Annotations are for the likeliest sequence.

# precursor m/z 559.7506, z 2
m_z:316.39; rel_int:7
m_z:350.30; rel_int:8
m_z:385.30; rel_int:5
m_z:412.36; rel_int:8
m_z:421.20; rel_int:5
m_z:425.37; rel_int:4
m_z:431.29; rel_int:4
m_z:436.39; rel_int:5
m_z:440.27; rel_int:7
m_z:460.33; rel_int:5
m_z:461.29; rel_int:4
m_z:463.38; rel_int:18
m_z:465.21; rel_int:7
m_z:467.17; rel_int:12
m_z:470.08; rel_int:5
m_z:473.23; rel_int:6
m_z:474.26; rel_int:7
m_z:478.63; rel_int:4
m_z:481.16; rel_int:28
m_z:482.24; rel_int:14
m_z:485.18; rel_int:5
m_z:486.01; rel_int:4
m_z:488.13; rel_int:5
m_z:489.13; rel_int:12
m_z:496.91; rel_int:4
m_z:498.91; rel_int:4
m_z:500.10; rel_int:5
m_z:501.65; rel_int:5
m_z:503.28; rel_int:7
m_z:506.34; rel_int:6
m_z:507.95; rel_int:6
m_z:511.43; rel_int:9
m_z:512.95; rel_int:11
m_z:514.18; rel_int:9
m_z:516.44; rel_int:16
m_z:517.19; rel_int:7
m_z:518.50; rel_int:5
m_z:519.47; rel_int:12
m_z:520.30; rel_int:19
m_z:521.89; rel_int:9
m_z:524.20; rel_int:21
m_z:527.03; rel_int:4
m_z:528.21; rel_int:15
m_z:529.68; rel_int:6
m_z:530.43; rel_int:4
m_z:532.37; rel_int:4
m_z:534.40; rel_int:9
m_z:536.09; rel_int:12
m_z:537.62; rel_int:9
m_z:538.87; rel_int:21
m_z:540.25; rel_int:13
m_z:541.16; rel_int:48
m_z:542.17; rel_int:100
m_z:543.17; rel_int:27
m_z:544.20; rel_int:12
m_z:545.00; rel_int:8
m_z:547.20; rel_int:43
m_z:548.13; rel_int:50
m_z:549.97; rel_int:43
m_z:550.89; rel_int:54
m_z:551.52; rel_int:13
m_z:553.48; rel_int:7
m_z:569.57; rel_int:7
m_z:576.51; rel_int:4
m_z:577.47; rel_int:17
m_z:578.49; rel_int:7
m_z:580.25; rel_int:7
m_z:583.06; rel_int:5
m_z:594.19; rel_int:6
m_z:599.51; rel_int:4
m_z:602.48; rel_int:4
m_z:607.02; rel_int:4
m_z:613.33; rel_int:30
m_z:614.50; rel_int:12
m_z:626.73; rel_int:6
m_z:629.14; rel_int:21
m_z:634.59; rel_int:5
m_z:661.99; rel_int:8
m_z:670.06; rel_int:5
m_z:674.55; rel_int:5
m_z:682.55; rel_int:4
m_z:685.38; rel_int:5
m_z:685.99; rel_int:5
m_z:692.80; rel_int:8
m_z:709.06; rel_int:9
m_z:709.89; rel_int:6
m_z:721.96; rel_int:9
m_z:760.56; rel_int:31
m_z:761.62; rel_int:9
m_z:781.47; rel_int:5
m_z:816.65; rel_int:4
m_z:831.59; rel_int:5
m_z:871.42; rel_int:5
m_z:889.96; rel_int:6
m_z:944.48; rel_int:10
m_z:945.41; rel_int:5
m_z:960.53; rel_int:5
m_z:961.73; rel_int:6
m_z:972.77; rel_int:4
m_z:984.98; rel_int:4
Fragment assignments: y3 +M(ox)YR at 485.18 | y4 +G at 542.17 | y5 +A at 613.33 | y6 +F at 760.56 | y8 +AE at 960.53 | y8²⁺ at 481.16 | y9²⁺ +A at 516.44 | b5 at 506.34 | b6 +A at 577.47 | b8 +GM(ox) at 781.47 | b9 +Y at 944.48 | parent-H2O²⁺ at 550.89 | y4+i at 543.17 | b6+i at 578.49 | y5+i at 614.50 | y6+i at 761.62 | b9+i at 945.41
Candidates:
- SAAEFAGM(ox)YR: very high
Monoisotopic mass: 1117.4862 Da | Share of listed intensity explained: 32% | Neutral mass: 1117.487 Da | Stretches of unproven order: A3-E4

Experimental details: The sample comes from Selaginella moellendorffii. Sample details: run type: fraction series; material: green tissue; extract: native protein extract, size exclusion chromatography; fraction: SEC fraction 33. The protease used was trypsin. The peptides were measured on Orbitrap Fusion Lumos. Fragments were measured at unit resolution, so match them within 0.5 m/z.